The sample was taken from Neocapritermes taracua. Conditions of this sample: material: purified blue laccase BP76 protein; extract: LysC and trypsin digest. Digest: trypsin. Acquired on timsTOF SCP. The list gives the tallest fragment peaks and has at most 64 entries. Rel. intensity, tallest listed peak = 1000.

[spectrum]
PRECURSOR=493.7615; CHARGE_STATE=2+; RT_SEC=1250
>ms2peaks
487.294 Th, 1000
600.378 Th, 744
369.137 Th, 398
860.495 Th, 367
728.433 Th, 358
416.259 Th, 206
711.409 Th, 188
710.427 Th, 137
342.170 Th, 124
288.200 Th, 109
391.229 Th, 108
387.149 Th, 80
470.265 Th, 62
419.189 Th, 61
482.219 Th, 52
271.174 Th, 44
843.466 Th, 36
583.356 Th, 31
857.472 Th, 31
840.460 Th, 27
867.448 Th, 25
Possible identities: {"EEQLAQLR": "firm, 99%"}
PTMs: none
Calculated monoisotopic mass: 985.5193 Da
Mass error: -10.9 ppm
Matched intensity: 80%
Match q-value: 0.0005
Precursor neutral mass: 985.508 Da
Peptide ends: one end was not made by the enzyme
Order not shown by the fragments: L7-R8
Ion assignments:
ion	m/z
y2	288.200
y3	416.259
y4	487.294
y5	600.378
y6	728.433
y7	857.472
b3	387.149
y2-NH3	271.174
y4-NH3	470.265
y5-NH3	583.356
y6-NH3	711.409
y7-NH3	840.460
b3-H2O	369.137
b4-H2O	482.219